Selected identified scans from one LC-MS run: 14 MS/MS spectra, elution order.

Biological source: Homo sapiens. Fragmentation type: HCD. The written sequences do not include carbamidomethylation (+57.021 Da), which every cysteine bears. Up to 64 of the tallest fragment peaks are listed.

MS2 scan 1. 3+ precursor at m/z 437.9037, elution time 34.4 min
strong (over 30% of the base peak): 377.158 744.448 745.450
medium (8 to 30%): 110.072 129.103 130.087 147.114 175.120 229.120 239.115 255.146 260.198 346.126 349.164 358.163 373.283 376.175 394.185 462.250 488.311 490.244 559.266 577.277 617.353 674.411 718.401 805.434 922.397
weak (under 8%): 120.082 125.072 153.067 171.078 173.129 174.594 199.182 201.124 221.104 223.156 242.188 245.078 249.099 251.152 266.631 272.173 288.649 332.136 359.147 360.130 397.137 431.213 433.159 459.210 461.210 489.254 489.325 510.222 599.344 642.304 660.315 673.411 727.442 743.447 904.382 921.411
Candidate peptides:
1) QQHLSTEDLIK, very strong
Chemical formula: C56H94N16O20 | Monoisotopic mass: 1310.6830 Da | Precursor mass error: +4.8 ppm | Cleavages seen: 8 of 10 | From protein: Centrosomal protein of 76 kDa (CEP76, Q8TAP6) | Organism: Homo sapiens | Order not fixed by the main ion series: Q1-H3
Assignments:
377.158	b3-NH3+
376.175	b3-H2O+
147.114	y1+
490.244	b4-NH3+
130.087	y1-NH3+
110.072	immonium H
129.103	y1-H2O+
260.198	y2+
488.311	y4+
373.283	y3+
239.115	b2-H2O+
922.397	b8-NH3+
358.163	int(EDL)
617.353	y5+
346.126	int(TED)
805.434	y7+
718.401	y6+
229.120	int(DL)
394.185	b3+
577.277	b5-NH3+
201.124	int(LS)
461.210	b8-H2O++
599.344	y5-H2O+
245.078	int(ED)
489.254	b4-H2O+
251.152	int(HL)
921.411	b8-H2O+
459.210	int(TEDL)
288.649	b5-H2O++
223.156	int(HL-CO)
242.188	y2-H2O+
431.213	int(LSTE)
433.159	int(STED)
173.129	int(LS-CO)

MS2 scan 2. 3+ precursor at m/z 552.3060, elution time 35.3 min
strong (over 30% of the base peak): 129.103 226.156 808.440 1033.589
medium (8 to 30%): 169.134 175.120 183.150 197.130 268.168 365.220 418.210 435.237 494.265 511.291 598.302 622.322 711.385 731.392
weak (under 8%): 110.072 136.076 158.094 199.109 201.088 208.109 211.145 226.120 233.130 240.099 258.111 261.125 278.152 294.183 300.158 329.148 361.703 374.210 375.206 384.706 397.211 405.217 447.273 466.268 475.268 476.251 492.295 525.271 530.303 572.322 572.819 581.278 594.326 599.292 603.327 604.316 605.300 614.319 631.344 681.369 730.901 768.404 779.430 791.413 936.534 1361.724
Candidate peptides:
1) PPVAEQPKPLYPYR, very strong
Chemical formula: C79H119N19O20 | Monoisotopic mass: 1653.8879 Da | Precursor mass error: +5.0 ppm | Cleavages seen: 12 of 13 | From protein: Centrosomal protein of 76 kDa (CEP76, Q8TAP6) | Organism: Homo sapiens | Order not fixed by the main ion series: P12-Y13
Assignments:
808.440	y6+
226.156	int(PK)
1033.589	y8+
169.134	int(PV-CO)
435.237	y3+
598.302	y4+
622.322	b6+
365.220	b4+
494.265	b5+
197.130	int(PV)
418.210	y3-NH3+
175.120	y1+
183.150	int(PL-CO)
711.385	y5+
268.168	int(PVA)
294.183	b3+
397.211	int(PVAE)
211.145	int(PL)
681.369	y11++
201.088	int(AE)
730.901	y12++
525.271	int(PVAEQ)
233.130	int(YP-CO)
572.819	y9-NH3++
476.251	b5-H2O+
779.430	y13++
329.148	int(AEQ)
605.300	b6-NH3+
258.111	int(EQ)
791.413	y6-NH3+
581.278	y4-NH3+
261.125	int(YP)
594.326	a6+
136.076	immonium Y
374.210	int(PLY)
936.534	y7+
466.268	a5+
1361.724	y11+
226.120	int(QP)
240.099	int(EQ-H2O)
604.316	b6-H2O+
158.094	y1-NH3+
300.158	int(VAE)

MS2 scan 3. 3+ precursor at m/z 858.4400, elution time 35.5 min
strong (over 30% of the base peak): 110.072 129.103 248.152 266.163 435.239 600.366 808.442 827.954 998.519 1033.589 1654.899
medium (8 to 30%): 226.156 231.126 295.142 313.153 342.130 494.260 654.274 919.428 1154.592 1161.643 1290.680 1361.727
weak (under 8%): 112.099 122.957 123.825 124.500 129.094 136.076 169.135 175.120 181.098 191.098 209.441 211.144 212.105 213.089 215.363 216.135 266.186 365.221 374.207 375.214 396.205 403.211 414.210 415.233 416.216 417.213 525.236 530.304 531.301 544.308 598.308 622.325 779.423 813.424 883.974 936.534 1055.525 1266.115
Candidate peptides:
1) HKPTNPDEPPVAEQPKPLYPYR, strong
Chemical formula: C118H177N31O34 | Monoisotopic mass: 2572.3074 Da | Precursor mass error: -3.6 ppm | Cleavages seen: 14 of 21 | From protein: Centrosomal protein of 76 kDa (CEP76, Q8TAP6) | Organism: Homo sapiens | Order not fixed by the main ion series: H1-K2, P3-T4, P6-E8, P10-V11, P17-L18, P20-Y21
Assignments:
808.442	y6+
1033.589	y8+
827.954	y14++
110.072	immonium H
266.163	b2+
248.152	b2-H2O+
998.519	y17++
435.239	y3+
1654.899	y14+
226.156	int(KP)
1161.643	y9+
295.142	int(PTN-H2O)
313.153	int(PTN)
1154.592	y20++
1361.727	y11+
654.274	int(PTNPDE)
1290.680	y10+
342.130	int(PDE)
919.428	b8+
494.260	int(PPVAE)
883.974	y15-NH3++
622.325	int(PPVAEQ)
175.120	y1+
1055.525	y18++
598.308	y4+
365.221	int(PPVA)
213.089	int(PD)
936.534	y7+
136.076	immonium Y
779.423	y13++
374.207	int(PLY)
525.236	int(PTNPD)
396.205	y6-NH3++
211.144	int(PL)
212.105	int(NP)

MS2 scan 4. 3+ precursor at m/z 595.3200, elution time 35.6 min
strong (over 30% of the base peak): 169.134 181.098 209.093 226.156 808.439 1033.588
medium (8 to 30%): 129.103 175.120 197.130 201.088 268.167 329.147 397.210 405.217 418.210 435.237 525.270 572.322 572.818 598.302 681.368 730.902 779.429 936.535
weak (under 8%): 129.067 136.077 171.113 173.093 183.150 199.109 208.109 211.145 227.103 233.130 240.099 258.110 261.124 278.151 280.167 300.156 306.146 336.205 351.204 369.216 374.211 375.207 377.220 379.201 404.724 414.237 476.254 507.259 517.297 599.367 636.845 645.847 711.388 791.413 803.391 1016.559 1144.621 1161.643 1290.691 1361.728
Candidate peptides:
1) EPPVAEQPKPLYPYR, very strong
Chemical formula: C84H126N20O23 | Monoisotopic mass: 1782.9305 Da | Precursor mass error: +4.3 ppm | Cleavages seen: 12 of 14 | From protein: Centrosomal protein of 76 kDa (CEP76, Q8TAP6) | Organism: Homo sapiens | Order not fixed by the main ion series: E1-P2, P13-Y14
Assignments:
808.439	y6+
1033.588	y8+
169.134	int(PV-CO)
209.093	b2-H2O+
226.156	int(PK)
435.237	y3+
681.368	y11++
197.130	int(PV)
779.429	y13++
598.302	y4+
572.818	y9-NH3++
268.167	int(PVA)
730.902	y12++
175.120	y1+
397.210	int(PVAE)
525.270	int(PVAEQ)
936.535	y7+
201.088	int(AE)
418.210	y3-NH3+
329.147	int(AEQ)
405.217	b4-H2O+
199.109	a2+
711.388	y5+
183.150	int(PL-CO)
258.110	int(EQ)
240.099	int(EQ-H2O)
404.724	y6++
1161.643	y9+
306.146	b3-H2O+
211.145	int(PL)
173.093	int(AE-CO)
1144.621	y9-NH3+
791.413	y6-NH3+
636.845	y10-H2O++
233.130	int(YP-CO)
1361.728	y11+
261.124	int(YP)
374.211	int(PLY)
136.077	immonium Y
1016.559	y8-NH3+
517.297	y8++
171.113	int(VA)
1290.691	y10+
476.254	b5-H2O+
300.156	int(VAE)
645.847	y10++
227.103	b2+

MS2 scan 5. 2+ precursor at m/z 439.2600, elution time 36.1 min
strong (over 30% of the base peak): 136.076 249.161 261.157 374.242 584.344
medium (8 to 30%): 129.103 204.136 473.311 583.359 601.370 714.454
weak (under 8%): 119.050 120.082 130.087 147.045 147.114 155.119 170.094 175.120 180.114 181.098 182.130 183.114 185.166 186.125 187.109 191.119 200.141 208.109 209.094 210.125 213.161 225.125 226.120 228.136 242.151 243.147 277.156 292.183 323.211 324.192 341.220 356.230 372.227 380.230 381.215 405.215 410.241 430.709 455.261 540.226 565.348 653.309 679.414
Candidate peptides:
1) YLQVLGGK, strong
Chemical formula: C41H68N10O11 | Monoisotopic mass: 876.5069 Da | Precursor mass error: -1.7 ppm | Cleavages seen: 7 of 7 | From protein: Centrosomal protein of 76 kDa (CEP76, Q8TAP6) | Organism: Homo sapiens | Order not fixed by the main ion series: none
Assignments:
136.076	immonium Y
249.161	a2+
584.344	y6-NH3+
261.157	y3+
374.242	y4+
473.311	y5+
601.370	y6+
714.454	y7+
129.103	y1-H2O+
204.136	y2+
147.114	y1+
277.156	b2+
242.151	int(LQ)
341.220	int(LQV)
130.087	y1-NH3+
186.125	y2-H2O+
200.141	int(QV-CO)
228.136	int(QV)
405.215	b3+
243.147	y3-H2O+
356.230	y4-H2O+
185.166	int(VL-CO)
213.161	int(VL)
187.109	y2-NH3+

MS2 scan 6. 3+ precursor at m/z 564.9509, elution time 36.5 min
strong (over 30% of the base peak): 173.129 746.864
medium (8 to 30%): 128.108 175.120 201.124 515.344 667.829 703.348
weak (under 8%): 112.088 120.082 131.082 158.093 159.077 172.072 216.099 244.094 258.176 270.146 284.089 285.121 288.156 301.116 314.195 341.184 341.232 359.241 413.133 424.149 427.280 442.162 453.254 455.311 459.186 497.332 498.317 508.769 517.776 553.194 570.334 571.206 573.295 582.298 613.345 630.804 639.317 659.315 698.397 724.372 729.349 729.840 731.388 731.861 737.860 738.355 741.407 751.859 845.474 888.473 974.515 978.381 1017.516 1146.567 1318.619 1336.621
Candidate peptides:
1) SISAGNEEFQDAIRR, very strong
Chemical formula: C70H113N23O26 | Monoisotopic mass: 1691.8227 Da | Precursor mass error: +4.8 ppm | Cleavages seen: 9 of 14 | From protein: Centrosomal protein of 76 kDa (CEP76, Q8TAP6) | Organism: Homo sapiens | Order not fixed by the main ion series: S1-I2, F9-D11, A12-R14
Assignments:
173.129	a2+
746.864	y13++
667.829	y11++
515.344	y4+
175.120	y1+
201.124	b2+
703.348	y12++
738.355	y13-NH3++
517.776	y8++
453.254	y7++
888.473	y7-NH3+
613.345	y5-NH3+
131.082	int(SA-CO)
737.860	y13-H2O++
498.317	y4-NH3+
741.407	y6-NH3+
270.146	b3-H2O+
639.317	y10++
1017.516	y8-NH3+
159.077	int(SA)
582.298	y9++
314.195	y2-NH3+
258.176	y4++
508.769	y8-H2O++
288.156	b3+
341.232	int(AIR)
1146.567	y9-NH3+
659.315	y11-NH3++
427.280	y3-NH3+
244.094	int(NE)
301.116	int(GNE)
573.295	y9-H2O++
630.804	y10-NH3++
120.082	immonium F
172.072	int(GN)
497.332	y4-H2O+
341.184	b4-H2O+
216.099	int(SAG)
112.088	immonium R-NH3
158.093	y1-NH3+

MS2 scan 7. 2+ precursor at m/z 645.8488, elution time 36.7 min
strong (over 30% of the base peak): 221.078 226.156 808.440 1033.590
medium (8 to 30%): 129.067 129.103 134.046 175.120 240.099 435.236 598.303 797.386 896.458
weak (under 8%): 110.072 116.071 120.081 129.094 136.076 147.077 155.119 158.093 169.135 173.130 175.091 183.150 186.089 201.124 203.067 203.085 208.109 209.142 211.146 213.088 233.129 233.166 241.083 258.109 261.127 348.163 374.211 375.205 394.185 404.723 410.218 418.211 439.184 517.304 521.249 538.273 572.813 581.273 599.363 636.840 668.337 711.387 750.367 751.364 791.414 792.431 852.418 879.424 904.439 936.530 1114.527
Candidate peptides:
1) EQPKPLYPYR, very strong
Chemical formula: C61H91N15O16 | Monoisotopic mass: 1289.6768 Da | Precursor mass error: +4.8 ppm | Cleavages seen: 7 of 9 | From protein: Centrosomal protein of 76 kDa (CEP76, Q8TAP6) | Organism: Homo sapiens | Order not fixed by the main ion series: E1-Q2, P8-Y9
Assignments:
808.440	y6+
226.156	int(PK)
1033.590	y8+
175.120	y1+
435.236	y3+
598.303	y4+
240.099	b2-H2O+
636.840	prec-H2O++
418.211	y3-NH3+
183.150	int(PL-CO)
136.076	immonium Y
158.093	y1-NH3+
791.414	y6-NH3+
211.146	int(PL)
258.109	b2+
936.530	y7+
404.723	y6++
261.127	int(YP)
572.813	y9-NH3++
233.129	int(YP-CO)
241.083	b2-NH3+
711.387	y5+
581.273	y4-NH3+
374.211	int(PLY)
599.363	int(PKPLY)
517.304	y8++

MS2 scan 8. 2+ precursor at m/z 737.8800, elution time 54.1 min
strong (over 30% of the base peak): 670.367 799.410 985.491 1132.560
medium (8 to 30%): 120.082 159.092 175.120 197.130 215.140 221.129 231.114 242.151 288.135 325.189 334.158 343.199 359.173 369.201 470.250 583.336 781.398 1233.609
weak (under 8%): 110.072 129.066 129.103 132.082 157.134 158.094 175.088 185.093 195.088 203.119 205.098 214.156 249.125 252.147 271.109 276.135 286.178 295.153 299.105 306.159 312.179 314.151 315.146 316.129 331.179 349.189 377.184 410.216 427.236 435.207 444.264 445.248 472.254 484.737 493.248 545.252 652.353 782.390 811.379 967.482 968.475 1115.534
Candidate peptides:
1) GAITFWESLTGHR, very strong
Chemical formula: C67H99N19O19 | Monoisotopic mass: 1473.7365 Da | Precursor mass error: +6.1 ppm | Cleavages seen: 11 of 12 | From protein: Centrosomal protein of 76 kDa (CEP76, Q8TAP6) | Organism: Homo sapiens | Order not fixed by the main ion series: G1-A2
Assignments:
985.491	y8+
670.367	y6+
799.410	y7+
1132.560	y9+
175.120	y1+
1233.609	y10+
470.250	y4+
215.140	int(IT)
325.189	b4-H2O+
369.201	y3+
221.129	int(TF-CO)
288.135	int(WE-CO)
583.336	y5+
197.130	int(IT-H2O)
120.082	immonium F
159.092	immonium W
343.199	b4+
781.398	y7-H2O+
231.114	int(TF-H2O)
242.151	b3+
334.158	int(FW)
110.072	immonium H
312.179	y2+
472.254	b5-H2O+
782.390	y7-NH3+
306.159	int(FW-CO)
249.125	int(TF)
967.482	y8-H2O+
316.129	int(WE)
484.737	y8-NH3++
652.353	y6-H2O+
158.094	y1-NH3+
295.153	y2-NH3+
129.066	b2+
1115.534	y9-NH3+
493.248	y8++
195.088	int(GH)
286.178	int(AIT)
435.207	int(TFW)
214.156	a3+

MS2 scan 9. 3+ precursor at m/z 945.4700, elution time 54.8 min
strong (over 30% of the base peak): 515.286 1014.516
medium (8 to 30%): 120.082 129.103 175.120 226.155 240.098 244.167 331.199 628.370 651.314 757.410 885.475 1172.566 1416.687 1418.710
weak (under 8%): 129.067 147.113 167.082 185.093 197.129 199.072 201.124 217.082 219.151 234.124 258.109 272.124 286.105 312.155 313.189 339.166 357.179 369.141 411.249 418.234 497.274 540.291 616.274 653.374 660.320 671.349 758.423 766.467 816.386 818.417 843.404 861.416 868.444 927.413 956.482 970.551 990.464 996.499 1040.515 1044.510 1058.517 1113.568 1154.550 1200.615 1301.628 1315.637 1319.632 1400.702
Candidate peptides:
1) IIDDVMKELN[+0.9840]FVTDSVEQELPSSPK, strong
Chemical formula: C124H200N28O45S | Monoisotopic mass: 2833.3943 Da | Precursor mass error: -2.2 ppm | Cleavages seen: 15 of 24 | From protein: Centrosomal protein of 76 kDa (CEP76, Q8TAP6) | Organism: Homo sapiens | Order not fixed by the main ion series: I1-N10
Assignments:
515.286	y5+
1014.516	y9+
244.167	y2+
628.370	y6+
120.082	immonium F
129.103	y1-H2O+
757.410	y7+
331.199	y3+
1172.566	b10+
885.475	y8+
651.314	b11-H2O++
1418.710	b12+
226.155	y2-H2O+
240.098	int(EQ-H2O)
1416.687	y13+
1319.632	b11+
868.444	y8-NH3+
996.499	y9-H2O+
497.274	y5-H2O+
1200.615	y11+
660.320	b11++
1113.568	y10+
147.113	y1+
1040.515	b9-NH3+
1301.628	b11-H2O+
339.166	int(VEQ-H2O)
313.189	y3-H2O+
418.234	y4+
1400.702	b12-H2O+
217.082	int(TD)
357.179	int(VEQ)
1315.637	y12+
258.109	int(EQ)
199.072	int(TD-H2O)
167.082	int(PS-H2O)
185.093	int(PS)
861.416	b15++
201.124	int(VT)
272.124	int(PSS)

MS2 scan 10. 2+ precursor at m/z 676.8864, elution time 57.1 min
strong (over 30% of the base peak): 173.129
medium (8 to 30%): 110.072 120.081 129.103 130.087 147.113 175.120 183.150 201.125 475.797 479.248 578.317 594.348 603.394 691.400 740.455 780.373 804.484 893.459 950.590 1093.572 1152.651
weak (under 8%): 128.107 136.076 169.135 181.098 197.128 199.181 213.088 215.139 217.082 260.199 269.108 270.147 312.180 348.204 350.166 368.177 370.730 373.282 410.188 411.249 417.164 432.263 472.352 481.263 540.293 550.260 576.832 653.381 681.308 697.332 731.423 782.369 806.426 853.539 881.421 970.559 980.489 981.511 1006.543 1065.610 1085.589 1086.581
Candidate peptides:
1) SISDPIHMVLIK, very strong
Chemical formula: C61H105N15O17S | Monoisotopic mass: 1351.7534 Da | Precursor mass error: +3.6 ppm | Cleavages seen: 10 of 11 | From protein: Centrosomal protein of 76 kDa (CEP76, Q8TAP6) | Organism: Homo sapiens | Order not fixed by the main ion series: S1-I2
Assignments:
173.129	a2+
950.590	y8+
201.125	b2+
740.455	y6+
691.400	int(PIHMVL)
129.103	y1-H2O+
578.317	int(PIHMV)
147.113	y1+
1152.651	y10+
110.072	immonium H
130.087	y1-NH3+
1093.572	b10+
603.394	y5+
479.248	int(PIHM)
475.797	y8++
481.263	int(IHMV)
980.489	b9+
348.204	int(PIH)
881.421	b8+
260.199	y2+
370.730	y6++
269.108	int(HM)
472.352	y4+
368.177	int(HMV)
373.282	y3+
1065.610	y9+
853.539	y7+
270.147	b3-H2O+
213.088	int(DP)
576.832	y10++

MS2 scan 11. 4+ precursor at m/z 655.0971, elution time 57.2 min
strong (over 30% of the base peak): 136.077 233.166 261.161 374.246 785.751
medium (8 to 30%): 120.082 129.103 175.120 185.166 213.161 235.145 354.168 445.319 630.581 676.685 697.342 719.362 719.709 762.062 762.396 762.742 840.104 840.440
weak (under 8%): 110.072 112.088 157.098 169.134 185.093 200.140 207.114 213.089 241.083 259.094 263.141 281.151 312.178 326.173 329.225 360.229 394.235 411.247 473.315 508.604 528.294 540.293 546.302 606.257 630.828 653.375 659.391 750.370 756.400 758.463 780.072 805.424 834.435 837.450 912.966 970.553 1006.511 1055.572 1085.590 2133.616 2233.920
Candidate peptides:
1) VYAKQWWREYLQIRPSHNSR, strong
Chemical formula: C120H177N37O30 | Monoisotopic mass: 2616.3462 Da | Precursor mass error: +5.0 ppm | Cleavages seen: 8 of 19 | From protein: Centrosomal protein of 76 kDa (CEP76, Q8TAP6) | Organism: Homo sapiens | Order not fixed by the main ion series: W6-L11, Q12-R14, P15-S19
Assignments:
136.077	immonium Y
785.751	y18+++
762.396	b11++
235.145	a2+
840.440	y19+++ iso1
175.120	y1+
762.062	y17+++
719.362	y16+++
697.342	y6+
676.685	y15+++
840.104	y19+++
110.072	immonium H
263.141	b2+
508.604	b11+++
912.966	y14-NH3++
112.088	immonium R-NH3

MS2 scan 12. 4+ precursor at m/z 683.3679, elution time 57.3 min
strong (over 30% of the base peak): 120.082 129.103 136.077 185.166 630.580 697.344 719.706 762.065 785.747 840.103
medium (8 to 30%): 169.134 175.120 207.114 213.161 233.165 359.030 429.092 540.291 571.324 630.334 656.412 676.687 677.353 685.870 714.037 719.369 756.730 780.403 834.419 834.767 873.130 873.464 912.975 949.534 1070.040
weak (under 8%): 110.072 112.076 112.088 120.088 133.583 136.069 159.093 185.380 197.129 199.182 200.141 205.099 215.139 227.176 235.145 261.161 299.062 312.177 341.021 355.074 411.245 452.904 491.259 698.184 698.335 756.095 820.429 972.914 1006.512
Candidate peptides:
1) LVYAKQWWREYLQIRPSHNSR, strong
Chemical formula: C126H188N38O31 | Monoisotopic mass: 2729.4303 Da | Precursor mass error: +4.5 ppm | Cleavages seen: 9 of 20 | From protein: Centrosomal protein of 76 kDa (CEP76, Q8TAP6) | Organism: Homo sapiens | Order not fixed by the main ion series: Y3-A4, W7-E10, Y11-R15, P16-H18, N19-S20
Assignments:
840.103	y19+++
185.166	a2+
785.747	b18+++
136.077	immonium Y
719.706	y16+++ iso1
762.065	y17+++
697.344	y6+
719.369	y16+++
873.464	y20+++ iso1
175.120	y1+
213.161	b2+
677.353	y11-NH3++
685.870	y11++
1070.040	y16-NH3++
676.687	y15+++
873.130	y20+++
912.975	y14-NH3++
110.072	immonium H
159.093	immonium W
491.259	int(YAKQ)
200.141	int(AK)
112.088	immonium R-NH3

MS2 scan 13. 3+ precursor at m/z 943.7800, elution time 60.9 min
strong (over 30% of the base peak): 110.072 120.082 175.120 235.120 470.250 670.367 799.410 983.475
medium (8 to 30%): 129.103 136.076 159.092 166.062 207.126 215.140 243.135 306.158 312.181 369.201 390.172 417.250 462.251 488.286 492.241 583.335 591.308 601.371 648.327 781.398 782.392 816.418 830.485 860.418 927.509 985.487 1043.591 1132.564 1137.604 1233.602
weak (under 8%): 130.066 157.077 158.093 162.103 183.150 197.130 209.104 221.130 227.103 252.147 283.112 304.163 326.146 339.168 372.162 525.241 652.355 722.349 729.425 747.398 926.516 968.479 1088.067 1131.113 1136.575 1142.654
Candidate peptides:
1) VPHAWVMTCGTDGAITFWESLTGHR, very strong
Chemical formula: C126H185N35O36S2 | Monoisotopic mass: 2828.3163 Da | Precursor mass error: +0.7 ppm | Cleavages seen: 12 of 24 | From protein: Centrosomal protein of 76 kDa (CEP76, Q8TAP6) | Organism: Homo sapiens | Order not fixed by the main ion series: V1-P2, H3-W5, V6-I15
Assignments:
670.367	y6+
799.410	y7+
235.120	int(PH)
175.120	y1+
470.250	y4+
120.082	immonium F
110.072	immonium H
369.201	y3+
492.241	int(PHAW)
583.335	y5+
985.487	y8+
781.398	y7-H2O+
215.140	int(IT)
591.308	b5+
1233.602	y10+
207.126	int(PH-CO)
306.158	int(PHA)
159.092	immonium W
312.181	y2+
1132.564	y9+
197.130	b2+
652.355	y6-H2O+
722.349	int(PHAWVM)
209.104	int(HA)
158.093	y1-NH3+

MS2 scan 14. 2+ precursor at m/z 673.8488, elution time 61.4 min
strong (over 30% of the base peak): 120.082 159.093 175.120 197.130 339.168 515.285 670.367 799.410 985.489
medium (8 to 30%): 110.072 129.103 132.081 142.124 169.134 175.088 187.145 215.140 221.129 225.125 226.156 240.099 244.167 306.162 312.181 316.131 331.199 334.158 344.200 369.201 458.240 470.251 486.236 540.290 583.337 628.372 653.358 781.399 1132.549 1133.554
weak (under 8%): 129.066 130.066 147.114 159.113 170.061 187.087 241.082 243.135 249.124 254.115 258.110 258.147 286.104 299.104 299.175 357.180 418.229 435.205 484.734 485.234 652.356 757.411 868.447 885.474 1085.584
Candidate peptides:
1) ITFWESLTGHR, very strong
Chemical formula: C62H91N17O17 | Monoisotopic mass: 1345.6779 Da | Precursor mass error: +3.8 ppm | Cleavages seen: 9 of 10 | From protein: Centrosomal protein of 76 kDa (CEP76, Q8TAP6) | Organism: Homo sapiens | Order not fixed by the main ion series: I1-T2
Assignments:
799.410	y7+
670.367	y6+
120.082	immonium F
985.489	y8+
175.120	y1+
197.130	b2-H2O+
159.093	immonium W
215.140	b2+
470.251	y4+
583.337	y5+
334.158	int(FW)
306.162	int(FW-CO)
1133.554	y9+ iso1
1132.549	y9+
344.200	b3-H2O+
187.145	a2+
369.201	y3+
781.399	y7-H2O+
221.129	int(TF-CO)
110.072	immonium H
316.131	int(WE)
312.181	y2+
652.356	y6-H2O+
249.124	int(TF)
485.234	y8-NH3++ iso1
435.205	int(TFW)
484.734	y8-NH3++